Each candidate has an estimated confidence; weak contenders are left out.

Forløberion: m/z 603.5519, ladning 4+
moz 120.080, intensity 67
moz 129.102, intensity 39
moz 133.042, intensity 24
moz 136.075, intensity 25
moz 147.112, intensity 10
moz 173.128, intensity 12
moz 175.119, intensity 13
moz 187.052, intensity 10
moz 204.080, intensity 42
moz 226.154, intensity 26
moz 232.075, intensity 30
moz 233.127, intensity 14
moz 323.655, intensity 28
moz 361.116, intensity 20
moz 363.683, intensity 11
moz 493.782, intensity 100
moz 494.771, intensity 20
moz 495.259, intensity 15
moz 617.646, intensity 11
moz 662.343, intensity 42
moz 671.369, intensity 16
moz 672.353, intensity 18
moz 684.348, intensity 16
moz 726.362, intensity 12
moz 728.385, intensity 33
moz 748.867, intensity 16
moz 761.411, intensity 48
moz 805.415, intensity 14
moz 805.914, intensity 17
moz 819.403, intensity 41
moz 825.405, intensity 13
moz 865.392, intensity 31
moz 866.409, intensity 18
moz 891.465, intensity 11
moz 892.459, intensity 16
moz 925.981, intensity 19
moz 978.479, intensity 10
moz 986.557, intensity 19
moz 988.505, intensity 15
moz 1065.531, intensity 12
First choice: C[Carbamidomethyl]AESLGALLEHEDPKVSESALR (90%)
PTMs: carbamidomethylation on C1
Formula: C101H167N29O37S
Precursor mass error: -0.6 ppm
Matched intensity: 49%
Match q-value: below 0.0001
Taxon: Caenorhabditis elegans
Observed mass: 2410.178 Da
Order taken from the database: C1-A2, S4-L5, G6-L8, H11-D13, P14-K15, S17-L21
Annotated peaks: 493.782 is y9++; 761.411 is y7; 662.343 is y6; 204.080 is a2; 232.075 is b2; 226.154 is int. PK; 133.042 is a1; 361.116 is b3; 925.981 is y17++; 986.557 is y9; 866.409 is b16-H2O++; 805.914 is y14++ isotope; 684.348 is y12++; 748.867 is y13++; 805.415 is y14++; 175.119 is y1

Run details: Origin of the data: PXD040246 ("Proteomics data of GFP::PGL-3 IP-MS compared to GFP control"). The sample derives from Caenorhabditis elegans. Experimental condition: material: embryos; treatment: heat stress (26 °C); extract: GFP-Trap immunoprecipitation. Proteins were cut into peptides with trypsin. Mass spectrometer: Orbitrap Exploris 480. Fragmentation method: HCD.